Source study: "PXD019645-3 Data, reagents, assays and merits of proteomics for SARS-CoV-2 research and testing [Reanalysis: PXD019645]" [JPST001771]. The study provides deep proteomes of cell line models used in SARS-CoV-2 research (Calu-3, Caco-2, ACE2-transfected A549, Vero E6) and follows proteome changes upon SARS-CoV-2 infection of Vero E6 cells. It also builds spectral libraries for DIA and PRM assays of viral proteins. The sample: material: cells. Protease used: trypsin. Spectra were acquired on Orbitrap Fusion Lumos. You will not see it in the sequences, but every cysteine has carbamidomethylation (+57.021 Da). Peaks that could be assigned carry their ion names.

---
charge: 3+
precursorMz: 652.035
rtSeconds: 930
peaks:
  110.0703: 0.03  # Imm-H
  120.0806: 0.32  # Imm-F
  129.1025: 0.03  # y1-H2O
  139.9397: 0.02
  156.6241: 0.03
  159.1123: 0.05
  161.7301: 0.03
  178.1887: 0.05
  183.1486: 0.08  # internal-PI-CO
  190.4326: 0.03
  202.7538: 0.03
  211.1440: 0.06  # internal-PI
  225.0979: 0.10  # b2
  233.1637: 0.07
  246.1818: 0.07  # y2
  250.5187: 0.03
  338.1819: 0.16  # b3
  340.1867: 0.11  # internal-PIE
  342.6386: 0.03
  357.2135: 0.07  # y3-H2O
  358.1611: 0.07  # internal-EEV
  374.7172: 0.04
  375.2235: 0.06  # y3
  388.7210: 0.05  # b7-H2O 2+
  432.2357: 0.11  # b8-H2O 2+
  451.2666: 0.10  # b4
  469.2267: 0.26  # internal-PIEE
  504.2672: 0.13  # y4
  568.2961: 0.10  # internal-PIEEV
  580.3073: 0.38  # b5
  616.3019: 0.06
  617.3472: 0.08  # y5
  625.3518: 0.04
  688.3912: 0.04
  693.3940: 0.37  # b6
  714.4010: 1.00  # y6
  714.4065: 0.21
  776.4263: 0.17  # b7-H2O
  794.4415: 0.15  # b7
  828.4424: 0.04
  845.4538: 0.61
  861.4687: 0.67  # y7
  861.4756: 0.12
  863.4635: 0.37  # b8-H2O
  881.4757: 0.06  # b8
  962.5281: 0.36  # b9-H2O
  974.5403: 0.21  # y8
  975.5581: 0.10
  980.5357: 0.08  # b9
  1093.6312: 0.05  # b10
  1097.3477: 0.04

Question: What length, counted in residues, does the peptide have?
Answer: The peptide is 17 residues long.

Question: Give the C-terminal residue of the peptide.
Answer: Lysine, symbol K.

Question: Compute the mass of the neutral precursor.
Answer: Computed: 1953.083 Da. Method: (m/z − 1.00728) × 3.

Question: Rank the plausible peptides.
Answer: SHILELTSVIFPIEEVK
Posterior probability: 0.99

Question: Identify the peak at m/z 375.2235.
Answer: The peak at m/z 375.2235 is y3: the last 3 residues (EVK), charge 1+.